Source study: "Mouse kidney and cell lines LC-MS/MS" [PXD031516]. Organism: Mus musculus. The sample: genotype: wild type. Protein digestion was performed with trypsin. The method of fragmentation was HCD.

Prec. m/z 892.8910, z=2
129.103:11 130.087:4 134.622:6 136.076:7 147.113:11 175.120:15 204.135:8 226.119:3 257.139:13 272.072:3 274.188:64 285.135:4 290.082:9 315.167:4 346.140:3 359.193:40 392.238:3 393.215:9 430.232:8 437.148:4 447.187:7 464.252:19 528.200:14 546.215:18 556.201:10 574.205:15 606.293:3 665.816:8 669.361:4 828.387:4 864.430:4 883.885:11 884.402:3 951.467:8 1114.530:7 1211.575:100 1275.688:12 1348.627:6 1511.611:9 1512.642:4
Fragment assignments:
136.076	Imm-Y
175.120	y1
257.139	int(FH-CO)
272.072	b2-H2O
274.188	y2
285.135	int(FH)
290.082	b2
437.148	b3
546.215	a4
556.201	b4-H2O
574.205	b4
606.293	y10²⁺
665.816	y11-H2O²⁺
864.430	y7
883.885	precursor-H2O²⁺
951.467	y8
1114.530	y9
1211.575	y10
1348.627	y11
1511.611	b12
Candidate: EC[Carbamidomethyl]FHPYSTC[Carbamidomethyl]ITDVR (0.99)
Modifications: carbamidomethylation on C2 and carbamidomethylation on C9
Calculated monoisotopic mass: 1783.7658 Da
Precursor error: +0.9 ppm
Share of listed intensity explained: 64%
Protein match: N-acylneuraminate-9-phosphatase (Nanp, Q9CPT3)
Location: 59-72
Precursor neutral mass: 1783.767 Da
Residues whose order the peaks leave open: E1-C2, T8-D12